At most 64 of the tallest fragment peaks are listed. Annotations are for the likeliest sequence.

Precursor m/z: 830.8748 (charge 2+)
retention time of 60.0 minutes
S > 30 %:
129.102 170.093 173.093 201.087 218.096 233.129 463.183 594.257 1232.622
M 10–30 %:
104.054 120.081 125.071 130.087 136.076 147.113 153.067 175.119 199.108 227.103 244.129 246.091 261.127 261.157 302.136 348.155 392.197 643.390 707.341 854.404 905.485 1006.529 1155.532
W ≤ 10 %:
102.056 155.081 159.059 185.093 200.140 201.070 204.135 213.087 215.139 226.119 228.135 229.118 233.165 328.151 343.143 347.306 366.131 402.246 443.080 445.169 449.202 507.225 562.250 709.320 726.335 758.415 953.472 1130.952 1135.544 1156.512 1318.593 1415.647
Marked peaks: 104.054 -> imm M, 120.081 -> imm F, 129.102 -> y_1-H2O, 130.087 -> y_1-NH3, 136.076 -> imm Y, 147.113 -> y_1, 218.096 -> a_2, 244.129 -> y_2-NH3, 246.091 -> b_2, 261.157 -> y_2, 302.136 -> int SDV, 343.143 -> b_3, 348.155 -> int PYS, 366.131 -> int YSD, 392.197 -> y_3, 449.202 -> int SDVF, 463.183 -> int PYSD, 507.225 -> y_4, 562.250 -> int PYSDV, 594.257 -> y_5, 707.341 -> y_6, 709.320 -> int PYSDVF, 854.404 -> y_7, 953.472 -> y_8, 1155.532 -> y_10, 1318.593 -> y_11, 1415.647 -> y_12
Top hit: NMPYSDVFISDMNK (prob. 0.99)
Modifications: none
Error: +4.7 ppm
Explained intensity: 44%
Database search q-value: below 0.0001
Neutral mass: 1659.735 Da
Likely co-fragmented peptide: AEIDPETFDQLNIR/2 at m/z 830.92, with 175.119 -> y_1, 201.087 -> b_2, 402.246 -> y_3, 643.390 -> y_5, 758.415 -> y_6, 905.485 -> y_7, 1006.529 -> y_8, 1232.622 -> y_10

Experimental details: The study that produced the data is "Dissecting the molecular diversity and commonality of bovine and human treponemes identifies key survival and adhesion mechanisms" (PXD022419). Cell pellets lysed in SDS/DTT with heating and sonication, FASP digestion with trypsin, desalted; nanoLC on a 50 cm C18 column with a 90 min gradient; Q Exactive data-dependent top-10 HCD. Recorded for this sample: material: cell pellet. Cleaved with trypsin. Note that the instrument was Q Exactive.